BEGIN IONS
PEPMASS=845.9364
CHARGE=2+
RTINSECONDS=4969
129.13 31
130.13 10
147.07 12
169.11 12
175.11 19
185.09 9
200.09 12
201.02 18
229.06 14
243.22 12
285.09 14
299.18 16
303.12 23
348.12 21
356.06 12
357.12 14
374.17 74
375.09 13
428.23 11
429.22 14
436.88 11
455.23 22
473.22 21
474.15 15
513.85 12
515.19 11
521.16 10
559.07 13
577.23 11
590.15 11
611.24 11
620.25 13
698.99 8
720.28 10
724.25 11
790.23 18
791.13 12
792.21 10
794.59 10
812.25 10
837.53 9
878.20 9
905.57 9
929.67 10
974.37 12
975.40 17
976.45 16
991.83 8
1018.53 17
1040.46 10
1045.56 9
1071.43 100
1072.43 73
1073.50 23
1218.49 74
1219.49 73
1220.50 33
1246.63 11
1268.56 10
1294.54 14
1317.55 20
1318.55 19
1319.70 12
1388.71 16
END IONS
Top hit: SSQAVFPAIAEEISGGK
ID confidence: 0.99
PTMs: none; Formula: C74H119N19O26; Precursor mass error: +0.5 ppm; Share of listed intensity explained: 53%; Bonds covered: 9 of 16; Neutral mass: 1689.858 Da
Fragment ions: 129.13 (y1-H2O); 147.07 (y1 or a2); 175.11 (b2); 243.22 (y3-H2O); 285.09 (b3-H2O); 303.12 (b3); 348.12 (y4); 356.06 (b4-H2O); 357.12 (b4-NH3); 374.17 (b4); 375.09 (b4 isotope); 455.23 (b5-H2O); 473.22 (b5); 590.15 (y6); 620.25 (b6); 790.23 (y8); 974.37 (y10); 1071.43 (y11); 1072.43 (y11 isotope); 1218.49 (y12); 1317.55 (y13); 1318.55 (y13 isotope); 1388.71 (y14)

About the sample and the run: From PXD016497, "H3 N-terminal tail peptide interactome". Sample species: Xenopus laevis. The peptides result from digestion with trypsin. The peptide ions were fragmented by HCD; the mass spectrometer was Orbitrap Fusion. MS2 resolution: low (0.5 m/z tolerance).